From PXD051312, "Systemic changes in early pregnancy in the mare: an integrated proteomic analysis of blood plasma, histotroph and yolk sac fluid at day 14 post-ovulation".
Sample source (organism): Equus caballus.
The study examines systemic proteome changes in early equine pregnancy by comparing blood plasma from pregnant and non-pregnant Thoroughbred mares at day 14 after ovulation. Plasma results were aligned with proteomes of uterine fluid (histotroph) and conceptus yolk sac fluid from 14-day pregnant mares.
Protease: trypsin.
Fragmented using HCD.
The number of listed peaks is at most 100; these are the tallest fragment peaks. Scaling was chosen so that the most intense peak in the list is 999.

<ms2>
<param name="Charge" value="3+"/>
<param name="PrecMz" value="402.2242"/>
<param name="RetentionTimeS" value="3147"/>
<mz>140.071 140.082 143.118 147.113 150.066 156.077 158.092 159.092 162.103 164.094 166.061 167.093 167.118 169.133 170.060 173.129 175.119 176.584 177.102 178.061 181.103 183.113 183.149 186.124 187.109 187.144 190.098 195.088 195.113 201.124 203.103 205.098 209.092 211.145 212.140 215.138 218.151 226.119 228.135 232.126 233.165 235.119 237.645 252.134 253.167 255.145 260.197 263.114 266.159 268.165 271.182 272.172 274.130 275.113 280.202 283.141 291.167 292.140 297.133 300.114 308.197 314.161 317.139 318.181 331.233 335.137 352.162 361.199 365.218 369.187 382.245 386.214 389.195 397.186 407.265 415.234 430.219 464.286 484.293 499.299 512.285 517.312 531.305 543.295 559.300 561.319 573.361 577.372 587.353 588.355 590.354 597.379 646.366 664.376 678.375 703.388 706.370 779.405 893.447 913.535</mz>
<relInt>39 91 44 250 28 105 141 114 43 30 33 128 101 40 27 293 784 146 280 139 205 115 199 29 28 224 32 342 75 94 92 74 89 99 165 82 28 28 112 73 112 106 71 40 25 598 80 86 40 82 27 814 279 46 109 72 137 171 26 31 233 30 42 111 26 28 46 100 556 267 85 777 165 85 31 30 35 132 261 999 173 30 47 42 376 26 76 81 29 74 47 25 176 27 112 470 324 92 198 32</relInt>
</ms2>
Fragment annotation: 158.092 is y(1)-NH3, 167.093 is a(2), 167.118 is int. PP-CO, 175.119 is y(1), 177.102 is int. GF-CO, 183.149 is int. PL-CO, 195.088 is b(2), 195.113 is int. PP, 205.098 is int. GF, 211.145 is int. PL, 228.135 is int. LN, 235.119 is int. HP, 255.145 is y(2)-NH3, 268.165 is int. PLG, 272.172 is y(2), 274.130 is b(3)-H2O, 292.140 is b(3), 308.197 is int. PPL, 318.181 is int. LGF, 361.199 is a(4), 365.218 is int. PPLG, 369.187 is y(3)-NH3, 386.214 is y(3), 389.195 is b(4), 415.234 is int. PLGF, 499.299 is y(4), 512.285 is int. PPLGF, 531.305 is a(6), 559.300 is b(6), 646.366 is y(5), 678.375 is a(7), 703.388 is y(6), 706.370 is b(7), 913.535 is y(8)
Likeliest peptide: GHPPLGFLNPR
Posterior probability: 99%
Modifications: none; Share of listed intensity explained: 64%; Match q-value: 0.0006; Protein: Tripeptidyl-peptidase 1 (TPP1, F6TJX5); Position in protein: 521-531; Peptide ends: one end was not made by the enzyme